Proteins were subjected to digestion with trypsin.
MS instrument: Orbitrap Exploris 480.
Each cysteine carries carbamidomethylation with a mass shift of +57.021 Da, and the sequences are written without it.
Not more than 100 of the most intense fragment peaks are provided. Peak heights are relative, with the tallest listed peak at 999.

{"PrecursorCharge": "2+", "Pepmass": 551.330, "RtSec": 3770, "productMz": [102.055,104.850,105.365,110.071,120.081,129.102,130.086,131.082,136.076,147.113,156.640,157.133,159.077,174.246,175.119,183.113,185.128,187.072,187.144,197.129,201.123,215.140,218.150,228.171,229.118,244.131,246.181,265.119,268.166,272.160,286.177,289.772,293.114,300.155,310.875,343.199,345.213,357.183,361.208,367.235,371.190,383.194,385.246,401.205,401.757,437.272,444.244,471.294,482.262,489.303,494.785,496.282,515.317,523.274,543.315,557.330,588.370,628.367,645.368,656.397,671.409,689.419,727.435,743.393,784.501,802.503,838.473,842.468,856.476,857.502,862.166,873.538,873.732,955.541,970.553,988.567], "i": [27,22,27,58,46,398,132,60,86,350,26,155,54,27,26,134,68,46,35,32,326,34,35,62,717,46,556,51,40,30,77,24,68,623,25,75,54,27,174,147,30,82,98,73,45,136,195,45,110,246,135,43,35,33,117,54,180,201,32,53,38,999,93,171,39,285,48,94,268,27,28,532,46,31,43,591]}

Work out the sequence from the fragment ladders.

In neutral form, the 2+ precursor at m/z 551.330 has a mass of 1100.645 Da.

The y series is read from the C-terminus and starts from water plus a proton (19.018):
y1 147.113: +128.095 = K
y2 246.181: +99.068 = V
y3 361.208: +115.027 = D
y4 489.303: +128.095 = K
y5 588.370: +99.067 = V
y6 689.419: +101.049 = T
y7 802.503: +113.084 = L/I
y8 873.538: +71.035 = A
y9 988.567: +115.029 = D
Beyond the last y ion, up to the whole peptide (MH+): 113.09 = L/I

b ladder (N-terminus first), start = proton (1.007):
b2 229.118: +228.111 = a gap that may be D + L/I, or E + V, or M + P (this step gives no order)
b3 300.155: +71.037 = A
b? 856.476: +556.321 = a stretch of undetermined residues
b? 955.541: +99.065 = V
Whole peptide (MH+, less water) minus the last b ion: 128.10 = K

The spectrum is assigned to IDAITVKDVK, calculated mass 1100.644 Da. The ladders do not distinguish L from I.

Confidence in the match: very strong
Peak labels:
129.102	y1-H2O
130.086	y1-NH3
147.113	y1
157.133	internal AI-CO
159.077	internal DA-CO
185.128	internal AI
187.072	internal DA
187.144	internal IT-CO
197.129	internal IT-H2O
201.123	a2
215.140	internal IT
228.171	y2-H2O
229.118	b2
244.131	internal KD
246.181	y2
272.160	a3
286.177	y5-NH3^2
300.155	b3
343.199	y3-H2O
345.213	y6^2
361.208	y3
385.246	internal AITV
401.205	internal DAIT
401.757	y7^2
437.272	y8^2
444.244	internal TVKD
471.294	y4-H2O
489.303	y4
494.785	y9^2
496.282	b5-H2O
588.370	y5
671.409	y6-H2O
689.419	y6
802.503	y7
838.473	b8-H2O
856.476	b8
873.538	y8
955.541	b9
970.553	y9-H2O
988.567	y9